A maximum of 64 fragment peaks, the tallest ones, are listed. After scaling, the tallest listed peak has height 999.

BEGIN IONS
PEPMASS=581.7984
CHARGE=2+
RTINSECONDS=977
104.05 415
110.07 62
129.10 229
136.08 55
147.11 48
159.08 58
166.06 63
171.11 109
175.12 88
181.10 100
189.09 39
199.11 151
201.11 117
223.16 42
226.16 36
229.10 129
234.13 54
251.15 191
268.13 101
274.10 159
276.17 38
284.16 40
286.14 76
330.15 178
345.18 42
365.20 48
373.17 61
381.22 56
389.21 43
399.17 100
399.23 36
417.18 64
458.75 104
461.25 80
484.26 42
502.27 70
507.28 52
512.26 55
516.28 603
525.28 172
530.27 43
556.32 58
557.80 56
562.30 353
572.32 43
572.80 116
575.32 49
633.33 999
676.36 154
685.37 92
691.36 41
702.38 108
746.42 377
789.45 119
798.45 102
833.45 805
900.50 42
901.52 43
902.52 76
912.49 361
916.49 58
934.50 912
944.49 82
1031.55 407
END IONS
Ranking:
1) MPTSIATNATR - near certain
Mods: none; Theoretical neutral mass: 1161.5812 Da; Intensity explained: 69%; Bonds covered: 9 of 10; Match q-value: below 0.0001; Measured neutral mass: 1161.582 Da; Order taken from the database: N8-A9
Ions assigned: 633.33 y6, 934.50 y9, 833.45 y8, 516.28 y10 2+, 104.05 imm M, 1031.55 y10, 746.42 y7, 562.30 y5, 330.15 b3, 199.11 int PT, 229.10 b2, 201.11 a2, 171.11 int PT-CO, 458.75 y9-H2O 2+, 268.13 int PTS-H2O, 399.17 b4-H2O, 181.10 int PT-H2O, 175.12 y1, 461.25 y4, 286.14 int PTS, 502.27 a5, 417.18 b4, 916.49 y9-H2O, 512.26 b5-H2O, 507.28 y10-H2O 2+, 365.20 y7-NH3 2+, 530.27 b5, 189.09 int TS, 276.17 y2, 399.23 int PTSI
Probably co-isolated: TGDVITSVGGQK (2+), giving 147.11 y1, 159.08 b2, 274.10 b3, 373.17 b4, 389.21 y4, 575.32 y6, 676.36 y7, 789.45 y8

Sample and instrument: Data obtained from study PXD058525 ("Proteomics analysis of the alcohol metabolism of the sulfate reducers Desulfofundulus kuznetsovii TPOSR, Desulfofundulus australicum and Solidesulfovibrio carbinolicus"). Sample conditions: material: cells; genotype: wild type; treatment: electron donor: methanol; dose: 20 mM; medium: sulfate basal medium with cobalt and vitamin B12; time: mid-exponential phase. Protease used: trypsin. These are HCD spectra acquired on Orbitrap Exploris 480.